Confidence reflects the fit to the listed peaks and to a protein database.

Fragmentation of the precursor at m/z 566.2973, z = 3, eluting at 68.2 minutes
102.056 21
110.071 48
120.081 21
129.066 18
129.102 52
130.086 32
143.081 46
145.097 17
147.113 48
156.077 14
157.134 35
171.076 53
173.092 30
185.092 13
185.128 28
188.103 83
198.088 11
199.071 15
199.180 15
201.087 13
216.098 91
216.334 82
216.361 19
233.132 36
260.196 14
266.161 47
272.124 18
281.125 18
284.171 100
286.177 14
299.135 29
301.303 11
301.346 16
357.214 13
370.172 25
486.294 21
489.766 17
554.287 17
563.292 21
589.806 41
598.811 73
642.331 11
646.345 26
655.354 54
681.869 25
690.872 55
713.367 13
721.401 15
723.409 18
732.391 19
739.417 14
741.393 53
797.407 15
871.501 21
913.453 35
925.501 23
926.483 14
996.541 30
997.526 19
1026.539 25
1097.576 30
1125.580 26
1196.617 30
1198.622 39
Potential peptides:
1) NTTAIAEAWARLDHK - very strong
Mods: none | Molecular formula: C74H117N23O23 | Error: +0.5 ppm | Bonds covered: 10 of 14 | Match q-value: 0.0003
Fragment ions:
147.11 y1
284.17 y2
739.42 y6
925.50 y7
996.54 y8
1125.58 y9
563.29 y9++
1196.62 y10
598.81 y10++
655.35 y11++
690.87 y12++
741.39 y13++
216.10 b2
129.10 y1-H2O
130.09 y1-NH3
266.16 y2-H2O
489.77 y8-H2O++
589.81 y10-H2O++
646.35 y11-H2O++
681.87 y12-H2O++
732.39 y13-H2O++
198.09 b2-H2O
199.07 b2-NH3
299.14 b3-H2O
370.17 b4-H2O
554.29 b6-H2O
188.10 a2
145.10 int(TA-CO)
157.13 int(AI-CO)
173.09 int(TA)
185.13 int(AI)
201.09 int(AE)
272.12 int(AEA)
286.18 int(TAI)
357.21 int(TAIA)
102.06 imm E
110.07 imm H

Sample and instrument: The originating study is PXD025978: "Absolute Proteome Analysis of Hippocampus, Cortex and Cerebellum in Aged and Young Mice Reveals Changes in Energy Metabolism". The material is from Mus musculus. Sample details: strain: C57BL/10J; extract: SDS lysate, MED FASP LysC and trypsin digest. The protease here was trypsin. The fragmentation method was HCD, and the measurements were made on Q Exactive HF.